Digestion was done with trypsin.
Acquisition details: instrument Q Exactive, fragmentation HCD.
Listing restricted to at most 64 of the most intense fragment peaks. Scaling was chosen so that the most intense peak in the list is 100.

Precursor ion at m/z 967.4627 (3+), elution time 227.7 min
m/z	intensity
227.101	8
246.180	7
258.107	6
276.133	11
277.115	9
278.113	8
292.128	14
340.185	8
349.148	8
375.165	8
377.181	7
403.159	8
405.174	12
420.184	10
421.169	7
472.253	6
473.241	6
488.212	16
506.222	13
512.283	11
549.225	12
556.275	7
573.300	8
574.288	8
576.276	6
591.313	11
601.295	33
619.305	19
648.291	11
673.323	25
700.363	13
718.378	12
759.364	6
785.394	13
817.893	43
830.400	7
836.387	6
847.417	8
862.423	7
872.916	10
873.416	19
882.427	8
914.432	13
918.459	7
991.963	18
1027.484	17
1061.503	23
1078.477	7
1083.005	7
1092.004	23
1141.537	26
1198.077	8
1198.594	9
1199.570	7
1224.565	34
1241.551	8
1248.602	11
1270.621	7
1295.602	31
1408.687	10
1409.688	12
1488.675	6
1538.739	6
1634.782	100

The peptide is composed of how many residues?
Residue count: 25.

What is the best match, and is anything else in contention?
AGFETLVEAGYQPELAYFEC(+57.02)LHEVK
Conf.: confident

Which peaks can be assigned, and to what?
227.101 → internal PE
246.180 → y2
258.107 → internal EAG
276.133 → b3
277.115 → internal FE
292.128 → internal YQ
340.185 → internal PEL
349.148 → internal GYQ
377.181 → a4
403.159 → internal EC(+57.02)L
405.174 → b4
420.184 → internal AGYQ
421.169 → internal EAGY
488.212 → b5-H2O
506.222 → b5
512.283 → y4
574.288 → internal PELAY
591.313 → a6
601.295 → b6-H2O
619.305 → b6
700.363 → b7-H2O
718.378 → b7
785.394 → y6
817.893 → y13^2
847.417 → b8
872.916 → y14-H2O^2
873.416 → y14-NH3^2
914.432 → y7
918.459 → b9
991.963 → y16^2
1027.484 → y17^2
1061.503 → y8
1083.005 → y18-H2O^2
1092.004 → y18^2
1141.537 → y19^2
1198.077 → y20^2
1224.565 → y9
1248.602 → y21^2
1295.602 → y10
1408.687 → y11
1409.688 → y11 iso1
1634.782 → y13

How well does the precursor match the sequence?
Expected m/z 967.4652; deviation -2.6 ppm.

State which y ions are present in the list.
y2, y4, y6, y7, y8, y9, y10, y11, y13, y16, y17, y18, y19, y20 and y21.

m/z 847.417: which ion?
The annotation at m/z 847.417 is b8, which stands for the first 8 residues (AGFETLVE), charge 1+.